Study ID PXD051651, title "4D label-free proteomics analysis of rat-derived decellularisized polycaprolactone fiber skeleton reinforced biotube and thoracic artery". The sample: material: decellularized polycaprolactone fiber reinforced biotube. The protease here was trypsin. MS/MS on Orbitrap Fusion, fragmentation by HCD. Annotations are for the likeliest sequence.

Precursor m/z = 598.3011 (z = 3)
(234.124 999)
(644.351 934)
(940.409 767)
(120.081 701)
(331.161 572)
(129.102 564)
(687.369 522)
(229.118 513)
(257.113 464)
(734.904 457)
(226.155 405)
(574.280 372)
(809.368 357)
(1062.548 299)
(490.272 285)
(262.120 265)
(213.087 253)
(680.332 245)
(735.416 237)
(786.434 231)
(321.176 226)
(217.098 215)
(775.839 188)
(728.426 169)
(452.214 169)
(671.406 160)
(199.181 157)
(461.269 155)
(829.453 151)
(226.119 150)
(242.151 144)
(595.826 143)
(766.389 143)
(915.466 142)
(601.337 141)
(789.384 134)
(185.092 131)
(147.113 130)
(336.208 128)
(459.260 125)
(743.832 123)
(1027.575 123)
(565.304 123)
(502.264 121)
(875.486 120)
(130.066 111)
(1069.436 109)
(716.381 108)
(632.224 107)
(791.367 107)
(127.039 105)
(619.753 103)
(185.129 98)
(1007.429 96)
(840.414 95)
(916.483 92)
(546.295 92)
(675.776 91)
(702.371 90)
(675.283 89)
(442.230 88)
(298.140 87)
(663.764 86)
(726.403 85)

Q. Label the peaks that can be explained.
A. 234.12: a2; 644.35: y11++; 120.08: immonium F; 331.16: y3; 687.37: y6; 574.28: y5; 1062.55: y9; 262.12: b2; 786.43: y7; 595.83: y10++; 766.39: y13++; 915.47: y8; 601.34: PKFEV internal; 459.26: y4; 502.26: PKFE internal; 1007.43: b8; 442.23: y4-NH3

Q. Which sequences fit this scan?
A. NFEDPKFEVLDKPQS
Chance of being right: 90%

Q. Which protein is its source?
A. ATP synthase peripheral stalk subunit F6, mitochondrial (Atp5pf, P21571), residues 94 to 108.